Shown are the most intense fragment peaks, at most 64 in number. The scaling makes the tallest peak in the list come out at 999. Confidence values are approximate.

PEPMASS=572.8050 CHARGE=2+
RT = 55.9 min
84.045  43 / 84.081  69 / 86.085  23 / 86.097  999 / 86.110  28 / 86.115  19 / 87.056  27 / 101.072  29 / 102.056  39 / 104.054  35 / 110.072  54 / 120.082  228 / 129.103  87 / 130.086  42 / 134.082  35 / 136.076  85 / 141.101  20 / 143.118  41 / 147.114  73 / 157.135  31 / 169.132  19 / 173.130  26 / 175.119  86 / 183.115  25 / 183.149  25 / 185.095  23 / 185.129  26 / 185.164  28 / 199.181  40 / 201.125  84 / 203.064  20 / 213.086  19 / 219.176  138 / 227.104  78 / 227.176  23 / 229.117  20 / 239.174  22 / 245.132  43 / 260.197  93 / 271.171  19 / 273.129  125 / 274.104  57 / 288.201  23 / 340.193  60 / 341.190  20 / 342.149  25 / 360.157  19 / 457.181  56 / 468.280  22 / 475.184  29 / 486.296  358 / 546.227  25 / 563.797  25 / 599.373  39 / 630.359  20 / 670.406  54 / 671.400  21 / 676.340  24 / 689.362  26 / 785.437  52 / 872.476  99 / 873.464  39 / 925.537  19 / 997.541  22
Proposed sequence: [+27.9949]-MISDAIPELK (prob. 90%)
Elemental formula: C50H85N11O17S
Calculated monoisotopic mass: 1143.5846 Da
Precursor mass error: +9.5 ppm
Matched intensity: 67%
Organism: Homo sapiens
Measured neutral mass: 1143.595 Da
Order not shown by the fragments: M1-I2, P7-E8
Ion assignments:
mz,ion
84.045,imm(E-H2O)
84.081,imm(K-NH3)
86.097,imm(L/I)
102.056,imm(E)
104.054,imm(M)
129.103,y1-H2O
130.086,y1-NH3
147.114,y1
157.135,int. AI-CO
173.130,int. IS-CO
185.129,int. AI
201.125,int. IS
227.104,int. PE
245.132,a2
260.197,y2
273.129,b2
274.104,int. SDA
342.149,b3-H2O
360.157,b3
457.181,b4-H2O
468.280,y4-H2O
475.184,b4
486.296,y4
546.227,b5
563.797,precursor-H2O++
599.373,y5
670.406,y6
785.437,y7
872.476,y8

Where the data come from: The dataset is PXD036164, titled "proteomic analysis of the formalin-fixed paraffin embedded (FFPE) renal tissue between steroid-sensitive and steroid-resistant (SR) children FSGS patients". The sample is from Homo sapiens. Proteolysis: trypsin. These are HCD spectra acquired on Q Exactive HF.